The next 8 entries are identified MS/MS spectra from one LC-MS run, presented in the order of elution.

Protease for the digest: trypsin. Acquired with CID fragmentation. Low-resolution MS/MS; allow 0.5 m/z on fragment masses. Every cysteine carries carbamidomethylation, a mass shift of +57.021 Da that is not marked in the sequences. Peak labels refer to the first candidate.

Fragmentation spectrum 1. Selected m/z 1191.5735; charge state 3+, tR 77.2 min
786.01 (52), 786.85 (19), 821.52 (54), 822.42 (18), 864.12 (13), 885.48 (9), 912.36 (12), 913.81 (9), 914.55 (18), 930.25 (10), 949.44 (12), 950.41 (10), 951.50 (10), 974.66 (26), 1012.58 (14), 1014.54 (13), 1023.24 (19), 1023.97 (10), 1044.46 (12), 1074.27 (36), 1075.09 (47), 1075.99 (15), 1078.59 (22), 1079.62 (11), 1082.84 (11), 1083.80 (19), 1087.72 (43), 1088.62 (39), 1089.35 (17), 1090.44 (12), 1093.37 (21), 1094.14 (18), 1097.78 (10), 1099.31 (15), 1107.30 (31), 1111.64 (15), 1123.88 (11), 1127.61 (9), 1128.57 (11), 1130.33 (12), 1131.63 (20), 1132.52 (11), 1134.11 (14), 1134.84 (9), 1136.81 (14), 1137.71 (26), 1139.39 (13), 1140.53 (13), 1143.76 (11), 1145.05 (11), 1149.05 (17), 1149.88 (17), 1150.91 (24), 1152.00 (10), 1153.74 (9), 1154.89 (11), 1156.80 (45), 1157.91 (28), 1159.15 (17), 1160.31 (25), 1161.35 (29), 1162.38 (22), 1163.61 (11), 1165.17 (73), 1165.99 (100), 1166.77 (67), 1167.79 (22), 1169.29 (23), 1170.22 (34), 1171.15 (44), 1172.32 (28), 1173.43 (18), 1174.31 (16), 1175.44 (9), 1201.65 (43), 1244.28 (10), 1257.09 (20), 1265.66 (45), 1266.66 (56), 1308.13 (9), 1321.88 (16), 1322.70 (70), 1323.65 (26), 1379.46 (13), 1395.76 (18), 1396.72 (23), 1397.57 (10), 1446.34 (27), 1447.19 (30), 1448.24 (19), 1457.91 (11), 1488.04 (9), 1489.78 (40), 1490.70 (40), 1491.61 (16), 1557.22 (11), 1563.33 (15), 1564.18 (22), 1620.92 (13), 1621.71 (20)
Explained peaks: 786.01 = y14²⁺, 821.52 = y15²⁺, 885.48 = y16²⁺, 912.36 = b8-H2O, 930.25 = b8, 949.44 = y18²⁺, 1014.54 = y9, 1023.24 = y19²⁺, 1087.72 = y20²⁺, 1165.99 = y22²⁺, 1265.66 = y24²⁺, 1395.76 = y26²⁺, 1446.34 = y27²⁺, 1457.91 = b27²⁺, 1489.78 = y28²⁺, 1563.33 = y29²⁺, 1620.92 = y30²⁺
First choice: FGQDFSTFLEAGVEM(+15.99)AGQAPSQEDRAQVVSNLK - 99%
Modifications: oxidation on M15; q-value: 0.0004

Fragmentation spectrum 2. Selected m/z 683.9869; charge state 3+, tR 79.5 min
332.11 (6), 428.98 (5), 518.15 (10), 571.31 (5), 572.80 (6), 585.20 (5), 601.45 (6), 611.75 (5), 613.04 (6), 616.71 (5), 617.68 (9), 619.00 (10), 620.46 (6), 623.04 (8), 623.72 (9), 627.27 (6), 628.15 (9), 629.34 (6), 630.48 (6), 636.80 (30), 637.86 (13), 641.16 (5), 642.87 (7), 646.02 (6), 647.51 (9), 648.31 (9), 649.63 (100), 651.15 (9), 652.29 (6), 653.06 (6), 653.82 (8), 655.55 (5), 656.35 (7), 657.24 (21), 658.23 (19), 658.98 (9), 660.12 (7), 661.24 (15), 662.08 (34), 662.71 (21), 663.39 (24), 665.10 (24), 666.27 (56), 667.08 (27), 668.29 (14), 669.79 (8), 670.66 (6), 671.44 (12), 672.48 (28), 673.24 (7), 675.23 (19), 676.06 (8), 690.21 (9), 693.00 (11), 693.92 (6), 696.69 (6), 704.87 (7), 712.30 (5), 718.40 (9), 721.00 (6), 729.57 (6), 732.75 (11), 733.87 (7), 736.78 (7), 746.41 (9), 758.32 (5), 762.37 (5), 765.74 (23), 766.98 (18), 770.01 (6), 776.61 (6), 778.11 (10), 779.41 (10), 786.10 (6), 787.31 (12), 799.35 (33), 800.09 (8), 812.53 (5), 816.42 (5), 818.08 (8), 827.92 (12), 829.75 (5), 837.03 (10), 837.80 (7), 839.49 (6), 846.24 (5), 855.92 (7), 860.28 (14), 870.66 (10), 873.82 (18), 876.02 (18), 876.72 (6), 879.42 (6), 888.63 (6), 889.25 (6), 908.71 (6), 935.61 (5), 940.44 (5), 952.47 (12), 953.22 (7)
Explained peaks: 518.15 = y4, 636.80 = b10²⁺, 665.10 = y5, 693.00 = b11²⁺, 778.11 = y6, 952.47 = b15²⁺
First choice: SWNHLEDFDQIFWGQK - 90%
Modifications: none; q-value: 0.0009

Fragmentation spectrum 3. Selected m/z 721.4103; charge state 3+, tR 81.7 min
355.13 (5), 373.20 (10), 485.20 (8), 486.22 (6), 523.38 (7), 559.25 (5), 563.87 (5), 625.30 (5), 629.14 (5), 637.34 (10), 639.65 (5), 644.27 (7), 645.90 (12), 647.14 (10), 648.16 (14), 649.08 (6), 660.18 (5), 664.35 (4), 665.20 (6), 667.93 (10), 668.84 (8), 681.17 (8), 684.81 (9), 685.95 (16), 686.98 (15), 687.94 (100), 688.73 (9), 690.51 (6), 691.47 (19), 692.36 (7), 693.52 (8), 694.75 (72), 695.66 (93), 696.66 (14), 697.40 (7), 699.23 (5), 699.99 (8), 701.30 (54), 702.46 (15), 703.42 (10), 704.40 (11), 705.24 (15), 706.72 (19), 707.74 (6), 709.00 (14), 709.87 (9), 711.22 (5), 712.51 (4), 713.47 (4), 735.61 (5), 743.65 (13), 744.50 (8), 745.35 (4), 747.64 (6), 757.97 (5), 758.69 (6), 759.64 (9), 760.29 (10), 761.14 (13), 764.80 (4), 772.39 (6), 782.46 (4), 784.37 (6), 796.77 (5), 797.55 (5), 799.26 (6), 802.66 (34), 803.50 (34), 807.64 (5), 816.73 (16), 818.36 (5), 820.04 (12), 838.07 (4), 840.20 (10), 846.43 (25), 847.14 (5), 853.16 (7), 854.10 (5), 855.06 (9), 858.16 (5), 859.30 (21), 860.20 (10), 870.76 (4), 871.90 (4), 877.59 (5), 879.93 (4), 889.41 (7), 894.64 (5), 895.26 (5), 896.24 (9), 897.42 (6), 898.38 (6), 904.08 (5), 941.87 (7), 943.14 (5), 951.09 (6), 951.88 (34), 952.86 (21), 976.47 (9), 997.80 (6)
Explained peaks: 485.20 = y4, 637.34 = b11²⁺, 648.16 = y5, 649.08 = y5 13C, 701.30 = b12²⁺, 761.14 = y6, 802.66 = y13²⁺, 859.30 = y14²⁺, 889.41 = y7, 951.88 = b16²⁺ or y16²⁺
First choice: FLNALSLNMIRQIYPQLK - 99%
Modifications: none; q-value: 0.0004

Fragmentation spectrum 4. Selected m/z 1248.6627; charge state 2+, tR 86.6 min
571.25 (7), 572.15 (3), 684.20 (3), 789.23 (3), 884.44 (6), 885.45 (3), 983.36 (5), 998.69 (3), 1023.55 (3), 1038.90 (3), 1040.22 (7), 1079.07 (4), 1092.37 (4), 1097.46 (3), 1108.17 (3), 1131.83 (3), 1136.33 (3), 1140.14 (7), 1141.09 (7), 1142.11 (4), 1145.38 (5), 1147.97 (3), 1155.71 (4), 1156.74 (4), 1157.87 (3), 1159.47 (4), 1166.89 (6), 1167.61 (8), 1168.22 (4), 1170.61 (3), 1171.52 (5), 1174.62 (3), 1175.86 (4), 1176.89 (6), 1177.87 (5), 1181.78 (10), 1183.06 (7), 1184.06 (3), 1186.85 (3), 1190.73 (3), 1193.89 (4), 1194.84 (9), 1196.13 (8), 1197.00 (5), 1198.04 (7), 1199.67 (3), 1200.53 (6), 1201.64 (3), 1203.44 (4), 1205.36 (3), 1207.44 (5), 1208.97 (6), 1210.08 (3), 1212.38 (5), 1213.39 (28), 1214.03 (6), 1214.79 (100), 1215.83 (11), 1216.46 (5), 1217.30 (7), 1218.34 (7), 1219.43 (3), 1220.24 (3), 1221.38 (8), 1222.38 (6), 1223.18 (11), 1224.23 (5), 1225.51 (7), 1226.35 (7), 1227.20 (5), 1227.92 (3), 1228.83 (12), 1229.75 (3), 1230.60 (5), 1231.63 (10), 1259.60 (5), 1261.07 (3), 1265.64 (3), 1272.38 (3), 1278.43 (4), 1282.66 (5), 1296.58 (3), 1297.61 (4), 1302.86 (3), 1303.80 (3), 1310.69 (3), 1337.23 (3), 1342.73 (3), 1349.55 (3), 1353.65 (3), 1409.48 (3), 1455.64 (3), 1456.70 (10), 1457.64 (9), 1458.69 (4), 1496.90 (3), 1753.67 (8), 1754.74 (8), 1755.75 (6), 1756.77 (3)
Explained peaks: 571.25 = y5, 572.15 = y5 13C, 684.20 = y6, 884.44 = y8, 885.45 = y8 13C, 1456.70 = y13, 1457.64 = y13 13C, 1753.67 = y16, 1754.74 = y16 13C
First choice: LLDLSSNPSIDESQLSLIADLPR - 90%
Modifications: none; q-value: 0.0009

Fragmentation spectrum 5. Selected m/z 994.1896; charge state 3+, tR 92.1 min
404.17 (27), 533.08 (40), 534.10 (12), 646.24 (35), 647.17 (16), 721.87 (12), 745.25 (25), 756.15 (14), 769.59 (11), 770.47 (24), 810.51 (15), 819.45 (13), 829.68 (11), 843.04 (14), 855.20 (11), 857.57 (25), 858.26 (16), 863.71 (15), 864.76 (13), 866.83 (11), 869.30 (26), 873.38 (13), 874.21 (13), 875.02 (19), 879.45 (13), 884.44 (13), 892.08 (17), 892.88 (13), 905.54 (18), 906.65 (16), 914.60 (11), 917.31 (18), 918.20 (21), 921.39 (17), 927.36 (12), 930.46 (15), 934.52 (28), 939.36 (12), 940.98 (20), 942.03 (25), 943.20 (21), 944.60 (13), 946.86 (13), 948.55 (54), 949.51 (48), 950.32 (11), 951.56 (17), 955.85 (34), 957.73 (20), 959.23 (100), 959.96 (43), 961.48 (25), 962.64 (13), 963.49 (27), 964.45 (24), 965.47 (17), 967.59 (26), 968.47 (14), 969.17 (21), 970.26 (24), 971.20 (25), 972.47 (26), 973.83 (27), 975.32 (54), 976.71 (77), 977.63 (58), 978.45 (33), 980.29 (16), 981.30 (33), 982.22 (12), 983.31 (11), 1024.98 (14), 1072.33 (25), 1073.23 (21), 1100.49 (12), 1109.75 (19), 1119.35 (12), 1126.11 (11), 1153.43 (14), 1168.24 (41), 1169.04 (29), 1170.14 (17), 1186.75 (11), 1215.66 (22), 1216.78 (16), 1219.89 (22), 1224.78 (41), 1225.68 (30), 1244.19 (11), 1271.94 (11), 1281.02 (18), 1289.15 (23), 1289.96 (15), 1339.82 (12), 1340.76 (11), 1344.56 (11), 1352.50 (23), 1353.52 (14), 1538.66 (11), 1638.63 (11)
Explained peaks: 404.17 = y3, 533.08 = y4, 534.10 = y4 13C, 646.24 = y5, 647.17 = y5 13C, 745.25 = y6, 819.45 = b15²⁺, 873.38 = y7, 914.60 = y15²⁺, 940.98 = b17²⁺, 1100.49 = y9, 1153.43 = b11, 1168.24 = b21²⁺, 1215.66 = y10 or b22-H2O²⁺, 1224.78 = b22²⁺, 1289.15 = b23²⁺, 1339.82 = b24²⁺, 1352.50 = b13, 1353.52 = b13 13C, 1538.66 = b14
First choice: VILQAANSDIQQAWVQDINQVLETQR - 90%
Modifications: none; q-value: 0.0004

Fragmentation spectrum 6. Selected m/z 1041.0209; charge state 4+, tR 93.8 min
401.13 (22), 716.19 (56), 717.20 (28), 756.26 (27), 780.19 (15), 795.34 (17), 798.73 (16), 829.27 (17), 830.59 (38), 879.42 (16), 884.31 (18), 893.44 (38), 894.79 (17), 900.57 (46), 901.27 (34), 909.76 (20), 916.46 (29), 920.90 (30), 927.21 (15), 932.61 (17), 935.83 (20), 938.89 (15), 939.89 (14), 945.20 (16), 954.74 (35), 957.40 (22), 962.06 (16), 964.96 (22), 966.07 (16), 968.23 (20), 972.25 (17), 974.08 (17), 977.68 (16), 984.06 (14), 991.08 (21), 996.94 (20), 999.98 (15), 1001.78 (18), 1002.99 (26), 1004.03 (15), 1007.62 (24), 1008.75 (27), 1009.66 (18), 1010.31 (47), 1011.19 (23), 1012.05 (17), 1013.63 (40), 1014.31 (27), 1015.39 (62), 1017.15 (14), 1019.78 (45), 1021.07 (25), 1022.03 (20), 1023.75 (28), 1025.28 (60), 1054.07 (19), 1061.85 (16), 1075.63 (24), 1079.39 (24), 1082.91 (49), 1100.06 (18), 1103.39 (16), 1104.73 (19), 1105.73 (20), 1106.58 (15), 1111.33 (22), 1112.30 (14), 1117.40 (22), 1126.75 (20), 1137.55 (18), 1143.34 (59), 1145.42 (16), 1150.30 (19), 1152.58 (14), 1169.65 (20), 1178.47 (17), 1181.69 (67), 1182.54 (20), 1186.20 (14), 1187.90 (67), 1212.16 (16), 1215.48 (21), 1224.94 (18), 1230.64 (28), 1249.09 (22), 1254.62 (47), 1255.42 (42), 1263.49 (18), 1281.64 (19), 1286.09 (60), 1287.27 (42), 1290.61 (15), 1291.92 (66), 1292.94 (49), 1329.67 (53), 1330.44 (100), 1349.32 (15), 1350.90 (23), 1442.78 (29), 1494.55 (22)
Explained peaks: 401.13 = y3, 716.19 = y6, 717.20 = y6 13C, 916.46 = y8, 1002.99 = b18²⁺, 1079.39 = y19²⁺, 1082.91 = b29³⁺, 1117.40 = b20²⁺ or b10-H2O, 1143.34 = y20²⁺, 1181.69 = b21²⁺, 1187.90 = b32³⁺, 1254.62 = b34³⁺, 1329.67 = b36³⁺, 1349.32 = y24²⁺, 1350.90 = b24²⁺, 1494.55 = b27²⁺
First choice: LPKPWDPDDAETVVELAQDLEPLKGTEEESLDEALLR - 99%
Modifications: none; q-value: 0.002

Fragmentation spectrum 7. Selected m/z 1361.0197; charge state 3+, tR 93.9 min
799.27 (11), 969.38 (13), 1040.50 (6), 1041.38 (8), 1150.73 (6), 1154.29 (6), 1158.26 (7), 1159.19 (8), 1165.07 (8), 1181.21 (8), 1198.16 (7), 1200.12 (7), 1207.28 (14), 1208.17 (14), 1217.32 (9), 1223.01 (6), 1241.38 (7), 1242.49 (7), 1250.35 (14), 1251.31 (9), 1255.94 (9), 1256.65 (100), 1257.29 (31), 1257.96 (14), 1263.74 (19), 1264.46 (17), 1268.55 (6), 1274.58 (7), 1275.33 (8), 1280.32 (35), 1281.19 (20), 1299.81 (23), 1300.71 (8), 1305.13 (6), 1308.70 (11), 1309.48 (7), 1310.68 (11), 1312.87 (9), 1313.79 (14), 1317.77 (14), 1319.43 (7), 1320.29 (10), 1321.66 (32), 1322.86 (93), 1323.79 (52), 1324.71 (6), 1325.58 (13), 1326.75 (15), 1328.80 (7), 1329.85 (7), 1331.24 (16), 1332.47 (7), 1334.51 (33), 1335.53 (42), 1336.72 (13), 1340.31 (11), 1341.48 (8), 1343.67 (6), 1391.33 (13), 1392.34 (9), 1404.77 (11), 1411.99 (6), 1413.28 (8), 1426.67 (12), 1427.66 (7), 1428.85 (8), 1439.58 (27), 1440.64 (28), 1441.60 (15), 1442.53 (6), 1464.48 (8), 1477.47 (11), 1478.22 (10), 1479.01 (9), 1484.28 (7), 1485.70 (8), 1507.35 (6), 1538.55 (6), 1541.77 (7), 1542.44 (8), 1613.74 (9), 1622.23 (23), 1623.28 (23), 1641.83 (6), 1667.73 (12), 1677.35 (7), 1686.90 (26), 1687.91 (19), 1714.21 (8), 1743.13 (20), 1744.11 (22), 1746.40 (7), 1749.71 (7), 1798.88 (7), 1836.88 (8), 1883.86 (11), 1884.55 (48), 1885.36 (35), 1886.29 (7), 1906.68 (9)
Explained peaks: 799.27 = y7 or y22-H2O³⁺, 969.38 = y9, 1040.50 = y10, 1207.28 = y22²⁺, 1256.65 = y35³⁺, 1263.74 = y23²⁺, 1264.46 = b23²⁺, 1280.32 = y36³⁺, 1312.87 = b24-H2O²⁺, 1321.66 = b24²⁺, 1322.86 = y37³⁺, 1334.51 = y25²⁺, 1391.33 = y26²⁺, 1426.67 = y27²⁺, 1439.58 = y14, 1440.64 = y14 13C, 1477.47 = y28²⁺, 1541.77 = y29²⁺, 1622.23 = y30²⁺, 1641.83 = b31²⁺, 1667.73 = y16, 1743.13 = y32²⁺, 1883.86 = y35²⁺
First choice: DKAPGQLECETAIAALNSCLRDLDQASLAAVSQQLAPR - 90%
Modifications: only the fixed ones; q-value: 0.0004

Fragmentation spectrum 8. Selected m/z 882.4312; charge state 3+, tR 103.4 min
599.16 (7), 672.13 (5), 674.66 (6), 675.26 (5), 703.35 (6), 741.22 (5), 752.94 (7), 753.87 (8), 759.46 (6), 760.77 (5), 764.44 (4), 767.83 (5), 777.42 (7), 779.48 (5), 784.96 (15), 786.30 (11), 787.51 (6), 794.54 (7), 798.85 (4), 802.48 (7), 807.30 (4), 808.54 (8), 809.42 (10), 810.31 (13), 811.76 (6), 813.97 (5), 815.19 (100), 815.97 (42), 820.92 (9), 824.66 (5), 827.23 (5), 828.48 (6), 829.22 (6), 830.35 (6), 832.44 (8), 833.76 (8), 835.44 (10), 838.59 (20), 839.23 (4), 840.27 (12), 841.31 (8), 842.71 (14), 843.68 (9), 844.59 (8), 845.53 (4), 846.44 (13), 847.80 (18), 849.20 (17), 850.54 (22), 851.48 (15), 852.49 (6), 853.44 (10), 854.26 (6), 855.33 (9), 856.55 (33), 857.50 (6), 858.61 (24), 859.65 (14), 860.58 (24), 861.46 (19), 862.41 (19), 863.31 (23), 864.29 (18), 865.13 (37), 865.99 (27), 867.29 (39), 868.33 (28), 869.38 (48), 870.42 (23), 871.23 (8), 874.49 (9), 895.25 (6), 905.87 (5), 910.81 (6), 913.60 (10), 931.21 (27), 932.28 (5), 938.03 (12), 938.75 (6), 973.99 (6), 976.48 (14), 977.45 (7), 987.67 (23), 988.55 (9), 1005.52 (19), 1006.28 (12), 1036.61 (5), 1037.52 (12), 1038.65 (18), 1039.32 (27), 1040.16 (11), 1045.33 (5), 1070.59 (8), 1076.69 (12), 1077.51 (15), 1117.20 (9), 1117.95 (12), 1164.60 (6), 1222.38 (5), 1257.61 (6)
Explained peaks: 810.31 = y14²⁺, 815.19 = y21³⁺, 874.49 = y15²⁺, 931.21 = y16²⁺, 987.67 = y17²⁺, 1117.20 = y19²⁺
First choice: SDPLCVLLQDVGGAWAELCRTER - 90%
Modifications: only the fixed ones; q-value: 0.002